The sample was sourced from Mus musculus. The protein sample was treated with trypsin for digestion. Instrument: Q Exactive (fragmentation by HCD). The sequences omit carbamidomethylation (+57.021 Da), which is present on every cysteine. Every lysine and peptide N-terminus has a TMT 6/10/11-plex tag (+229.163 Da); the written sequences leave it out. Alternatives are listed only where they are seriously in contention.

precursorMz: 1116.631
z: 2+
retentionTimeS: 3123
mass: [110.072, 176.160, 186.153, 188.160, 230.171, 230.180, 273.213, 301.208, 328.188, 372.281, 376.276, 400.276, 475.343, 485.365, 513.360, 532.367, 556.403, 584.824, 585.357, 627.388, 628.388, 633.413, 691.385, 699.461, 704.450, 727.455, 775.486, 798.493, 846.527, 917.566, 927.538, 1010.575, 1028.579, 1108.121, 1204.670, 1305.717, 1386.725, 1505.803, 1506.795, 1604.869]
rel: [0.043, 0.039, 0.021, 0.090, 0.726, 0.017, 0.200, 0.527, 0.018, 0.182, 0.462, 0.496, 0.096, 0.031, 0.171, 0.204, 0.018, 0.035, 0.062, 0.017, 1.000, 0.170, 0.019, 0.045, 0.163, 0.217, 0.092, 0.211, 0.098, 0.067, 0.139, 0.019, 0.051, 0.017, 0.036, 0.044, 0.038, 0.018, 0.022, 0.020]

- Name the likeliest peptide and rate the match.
  1) AVLDVAETGTEAAAATGVK 99%

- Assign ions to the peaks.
  m/z 376.276: y1+ +K
m/z 475.343: y2+ +V
m/z 532.367: y3+ +G
m/z 633.413: y4+ +T
m/z 704.450: y5+ +A
m/z 775.486: y6+ +A
m/z 846.527: y7+ +A
m/z 917.566: y8+ +A
m/z 1204.670: y11+ +GTE
m/z 1305.717: y12+ +T
m/z 1505.803: y14+ +AE
m/z 1604.869: y15+ +V
m/z 301.208: b1+ +A
m/z 400.276: b2+ +V
m/z 513.360: b3+ +L
m/z 628.388: b4+ +D
m/z 727.455: b5+ +V
m/z 798.493: b6+ +A
m/z 927.538: b7+ +E
m/z 1028.579: b8+ +T
m/z 1386.725: b12+
m/z 1010.575: b8-H2O+
m/z 273.213: a1+
m/z 372.281: a2+
m/z 485.365: a3+
m/z 699.461: a5+
m/z 1108.121: parent-NH3++
m/z 328.188: VLD internal
m/z 230.171: whole tag
m/z 1506.795: y14+ M+1

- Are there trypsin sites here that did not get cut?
  No missed sites.

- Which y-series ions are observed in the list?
  y1, y2, y3, y4, y5, y6, y7, y8, y11, y12, y14 and y15.

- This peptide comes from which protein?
  Serine protease inhibitor A3N (Serpina3n, Q91WP6), residues 359 to 377; it is shared, with other genes numbering 1.